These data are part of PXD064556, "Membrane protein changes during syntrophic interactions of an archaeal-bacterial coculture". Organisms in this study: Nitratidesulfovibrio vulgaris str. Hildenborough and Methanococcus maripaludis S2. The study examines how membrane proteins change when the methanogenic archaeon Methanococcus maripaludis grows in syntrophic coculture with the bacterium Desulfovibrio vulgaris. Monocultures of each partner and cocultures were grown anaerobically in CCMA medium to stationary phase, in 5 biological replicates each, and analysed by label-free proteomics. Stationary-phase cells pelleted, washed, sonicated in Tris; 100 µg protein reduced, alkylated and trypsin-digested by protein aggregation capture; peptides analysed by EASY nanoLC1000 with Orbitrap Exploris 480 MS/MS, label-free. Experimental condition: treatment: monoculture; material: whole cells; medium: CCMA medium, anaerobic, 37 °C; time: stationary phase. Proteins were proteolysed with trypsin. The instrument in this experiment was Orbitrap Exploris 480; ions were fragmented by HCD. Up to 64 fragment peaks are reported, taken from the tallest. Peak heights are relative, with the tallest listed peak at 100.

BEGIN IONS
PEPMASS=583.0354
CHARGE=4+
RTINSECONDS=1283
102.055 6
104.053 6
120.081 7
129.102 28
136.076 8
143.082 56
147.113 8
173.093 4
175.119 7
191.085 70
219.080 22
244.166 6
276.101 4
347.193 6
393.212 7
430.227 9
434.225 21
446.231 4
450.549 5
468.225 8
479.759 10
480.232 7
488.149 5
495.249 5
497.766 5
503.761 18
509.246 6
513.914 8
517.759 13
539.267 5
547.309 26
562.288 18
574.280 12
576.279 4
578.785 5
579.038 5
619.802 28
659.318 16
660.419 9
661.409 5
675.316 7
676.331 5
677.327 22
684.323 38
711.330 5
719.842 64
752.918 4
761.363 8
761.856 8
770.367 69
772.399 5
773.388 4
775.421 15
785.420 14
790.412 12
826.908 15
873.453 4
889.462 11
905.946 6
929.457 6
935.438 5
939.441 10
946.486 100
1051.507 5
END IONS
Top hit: KFNEGTLTAEDEKQMFERR
ID confidence: good, 90%
Mods: none; Calculated mass: 2328.1168 Da; Error: -1.9 ppm; Explained intensity: 43%; Bond coverage: 11 of 18; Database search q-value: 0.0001; Protein match: Formylmethanofuran dehydrogenase subunit E related protein (MMP0965, Q6LYM5); Location: 107-125; Protein's organism: Methanococcus maripaludis; Observed mass: 2328.112 Da; Residues the ladder does not order: K1-E4, K13-F16, E17-R18
Fragment matches:
  770.367 y12++
  719.842 y11++
  684.323 y10++
  619.802 y9++
  677.327 b6
  562.288 y8++
  659.318 b6-H2O
  826.908 y13++
  790.412 b7
  761.856 y12-NH3++
  513.914 y12+++
  761.363 y12-H2O++
  480.232 y11+++
  120.081 immonium F
  675.316 y10-H2O++
  175.119 y1
  905.946 y15++
  104.053 immonium M
  102.055 immonium E
  497.766 y7++
  578.785 parent-NH3++++
  711.330 y11-NH3++
  935.438 b16++
  579.038 parent-NH3++++ 13C
  772.399 b7-H2O
  446.231 b8++
  873.453 b8-H2O
  576.279 b5
  173.093 internal TA
  773.388 b7-NH3